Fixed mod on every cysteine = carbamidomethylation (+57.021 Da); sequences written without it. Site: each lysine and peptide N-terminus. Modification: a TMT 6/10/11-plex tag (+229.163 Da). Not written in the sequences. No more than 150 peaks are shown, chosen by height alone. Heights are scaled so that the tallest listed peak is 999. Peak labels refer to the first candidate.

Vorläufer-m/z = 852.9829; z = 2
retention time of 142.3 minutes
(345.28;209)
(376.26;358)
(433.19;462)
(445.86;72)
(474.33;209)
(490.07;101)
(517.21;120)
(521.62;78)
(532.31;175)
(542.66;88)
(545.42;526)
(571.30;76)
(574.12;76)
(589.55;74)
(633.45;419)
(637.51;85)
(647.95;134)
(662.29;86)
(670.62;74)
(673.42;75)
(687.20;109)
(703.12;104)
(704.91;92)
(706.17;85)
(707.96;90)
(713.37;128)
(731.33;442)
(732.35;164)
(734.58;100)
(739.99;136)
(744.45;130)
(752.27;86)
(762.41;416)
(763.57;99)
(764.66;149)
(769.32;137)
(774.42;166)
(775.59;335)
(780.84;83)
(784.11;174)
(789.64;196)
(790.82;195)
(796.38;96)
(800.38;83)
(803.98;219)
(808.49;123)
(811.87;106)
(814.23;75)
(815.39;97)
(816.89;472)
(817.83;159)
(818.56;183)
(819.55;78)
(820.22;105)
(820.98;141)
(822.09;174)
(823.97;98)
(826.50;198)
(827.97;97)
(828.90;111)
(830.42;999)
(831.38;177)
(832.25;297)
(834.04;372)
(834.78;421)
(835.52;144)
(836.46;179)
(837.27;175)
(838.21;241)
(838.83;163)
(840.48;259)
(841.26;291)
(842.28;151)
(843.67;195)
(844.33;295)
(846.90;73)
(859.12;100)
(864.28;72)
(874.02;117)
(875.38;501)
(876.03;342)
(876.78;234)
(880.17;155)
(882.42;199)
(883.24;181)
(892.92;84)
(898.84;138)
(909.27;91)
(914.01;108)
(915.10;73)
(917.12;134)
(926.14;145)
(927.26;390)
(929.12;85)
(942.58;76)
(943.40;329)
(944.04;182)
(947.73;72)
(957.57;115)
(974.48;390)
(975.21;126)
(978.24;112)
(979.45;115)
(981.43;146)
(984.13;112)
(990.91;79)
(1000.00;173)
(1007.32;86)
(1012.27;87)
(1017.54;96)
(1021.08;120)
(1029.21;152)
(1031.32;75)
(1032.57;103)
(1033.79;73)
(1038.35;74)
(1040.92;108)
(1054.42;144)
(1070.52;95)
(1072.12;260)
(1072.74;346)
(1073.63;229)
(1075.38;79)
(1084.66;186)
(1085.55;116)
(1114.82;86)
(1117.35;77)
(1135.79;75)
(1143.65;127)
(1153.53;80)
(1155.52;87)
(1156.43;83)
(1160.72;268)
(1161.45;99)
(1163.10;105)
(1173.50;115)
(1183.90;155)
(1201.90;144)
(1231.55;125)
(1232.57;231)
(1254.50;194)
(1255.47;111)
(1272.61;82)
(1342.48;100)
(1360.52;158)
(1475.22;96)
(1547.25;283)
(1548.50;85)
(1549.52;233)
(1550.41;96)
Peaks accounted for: {"376.26": "y1", "433.19": "y2", "532.31": "y3", "633.45": "y4", "762.41": "y5", "875.38": "y6", "974.48": "y7", "1160.72": "y8", "1231.55": "y9", "345.28": "b1", "474.33": "b2", "545.42": "b3", "731.33": "b4", "830.42": "b5", "943.40": "b6", "1072.74": "b7", "1173.50": "b8", "1272.61": "b9", "713.37": "b4-H2O", "1155.52": "b8-H2O", "517.21": "a3", "732.35": "b4 isotope", "763.57": "y5 isotope", "831.38": "b5 isotope", "1073.63": "b7 isotope"}
First choice: DEAWVLETVGK (very strong)
Modifications: only the fixed ones
Monoisotopic mass: 1703.9500 Da
Mass error: +0.7 ppm
Share of listed intensity explained: 29%
Backbone bonds with an ion: 10 of 10
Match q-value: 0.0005
Protein's organism: Mus musculus
Measured neutral mass: 1703.951 Da
Order not fixed by the main ion series: none

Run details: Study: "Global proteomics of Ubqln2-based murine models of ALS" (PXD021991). The study's record names Homo sapiens and Mus musculus. Experimental condition: material: hippocampus; tmt channels: Ubqln2 knockout and wild type littermates mixed; method: TMT10-plex SPS-MS3, Orbitrap Fusion; fraction: 4. Digestion: trypsin. Fragmentation mode: CID. The fragment scans are low resolution (about ±0.5 m/z).